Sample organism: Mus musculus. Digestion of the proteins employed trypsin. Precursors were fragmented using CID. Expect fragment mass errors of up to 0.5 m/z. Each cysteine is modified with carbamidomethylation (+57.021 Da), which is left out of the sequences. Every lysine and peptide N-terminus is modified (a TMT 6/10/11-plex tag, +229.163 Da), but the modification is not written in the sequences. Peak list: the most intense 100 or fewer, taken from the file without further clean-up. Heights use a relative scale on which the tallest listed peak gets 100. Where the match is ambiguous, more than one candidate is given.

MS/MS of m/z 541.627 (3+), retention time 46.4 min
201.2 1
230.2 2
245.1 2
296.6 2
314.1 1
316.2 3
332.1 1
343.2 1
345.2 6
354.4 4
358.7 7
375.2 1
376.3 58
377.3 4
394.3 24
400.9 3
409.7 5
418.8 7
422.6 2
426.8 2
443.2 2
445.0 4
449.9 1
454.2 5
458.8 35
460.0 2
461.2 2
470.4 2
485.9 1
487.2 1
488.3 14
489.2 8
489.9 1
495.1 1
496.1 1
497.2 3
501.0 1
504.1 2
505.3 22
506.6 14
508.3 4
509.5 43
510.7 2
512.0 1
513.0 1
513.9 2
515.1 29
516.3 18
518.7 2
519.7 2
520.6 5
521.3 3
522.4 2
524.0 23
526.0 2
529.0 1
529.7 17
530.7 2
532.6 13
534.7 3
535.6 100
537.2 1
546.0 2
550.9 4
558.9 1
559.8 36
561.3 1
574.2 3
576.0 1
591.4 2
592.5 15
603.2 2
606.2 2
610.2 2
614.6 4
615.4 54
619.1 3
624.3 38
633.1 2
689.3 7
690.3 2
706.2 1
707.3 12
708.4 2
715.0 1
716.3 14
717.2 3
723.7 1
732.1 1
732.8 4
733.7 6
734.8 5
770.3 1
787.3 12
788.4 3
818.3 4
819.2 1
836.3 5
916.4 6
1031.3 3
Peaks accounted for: 376.3 -> y1, 505.3 -> y2, 592.5 -> y3, 707.3 -> y4, 836.3 -> y5, 454.2 -> y6^2+, 716.3 -> b6, 358.7 -> b6^2+, 787.3 -> b7, 394.3 -> b7^2+, 916.4 -> b8, 458.8 -> b8^2+, 559.8 -> b10^2+, 624.3 -> b11^2+, 488.3 -> y2-NH3, 689.3 -> y4-H2O, 818.3 -> y5-H2O, 615.4 -> b11-H2O^2+, 535.6 -> p-H2O^3+, 377.3 -> y1 iso1, 690.3 -> y4-H2O iso1, 708.4 -> y4 iso1, 717.2 -> b6 iso1, 788.4 -> b7 iso1, 819.2 -> y5-H2O iso1
Best hit: GATSGLAEDSEK (99%)
Modified residues: only the fixed ones | Matched intensity: 61% | Bond coverage: 6 of 11 | From protein: Neuron navigator 3 (Nav3, Q80TN7) | Residues: 964-975 | Measured neutral mass: 1621.859 Da | Order taken from the database: G1-L6